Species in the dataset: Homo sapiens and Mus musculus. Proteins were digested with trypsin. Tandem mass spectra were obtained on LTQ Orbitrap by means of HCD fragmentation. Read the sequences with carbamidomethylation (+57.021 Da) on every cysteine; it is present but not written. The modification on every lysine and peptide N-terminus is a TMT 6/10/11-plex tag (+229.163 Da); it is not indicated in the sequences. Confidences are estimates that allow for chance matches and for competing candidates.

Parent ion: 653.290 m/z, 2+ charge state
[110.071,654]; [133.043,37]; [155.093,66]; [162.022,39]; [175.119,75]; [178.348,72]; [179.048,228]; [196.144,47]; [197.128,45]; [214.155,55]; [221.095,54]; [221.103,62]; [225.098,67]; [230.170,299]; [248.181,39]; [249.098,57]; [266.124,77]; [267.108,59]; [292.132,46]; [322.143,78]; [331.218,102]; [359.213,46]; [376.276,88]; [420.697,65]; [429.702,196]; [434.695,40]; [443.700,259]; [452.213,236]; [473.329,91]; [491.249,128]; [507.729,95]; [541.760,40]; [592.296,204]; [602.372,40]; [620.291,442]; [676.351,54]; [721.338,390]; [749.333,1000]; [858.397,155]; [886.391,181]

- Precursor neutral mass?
  In daltons, 1304.565, from (m/z − 1.00728) × 2.

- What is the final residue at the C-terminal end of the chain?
  Cysteine, C.

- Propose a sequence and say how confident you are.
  {"TCEEHQLC": 0.99}

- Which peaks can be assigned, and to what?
  749.333 b4, 110.071 immonium H, 620.291 b3, 721.338 a4, 230.170 whole tag, 443.700 b5^2, 179.048 y1, 592.296 a3, 886.391 b5, 858.397 a5, 491.249 b2, 331.218 b1, 507.729 b6^2, 266.124 int HQ, 267.108 int EH, 249.098 int EH-H2O, 292.132 y2, 434.695 b5-H2O^2, 133.043 immonium C(cam)

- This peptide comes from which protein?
  Protein disulfide-isomerase A6 (PDIA6, Q15084, Homo sapiens), residues 290 to 297 (not unique: other genes encoding it, 1).

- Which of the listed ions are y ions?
  y1 and y2.

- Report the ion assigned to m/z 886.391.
  The peak at m/z 886.391 is assigned to b5, which represents the first 5 residues (TCEEH), charge 1+.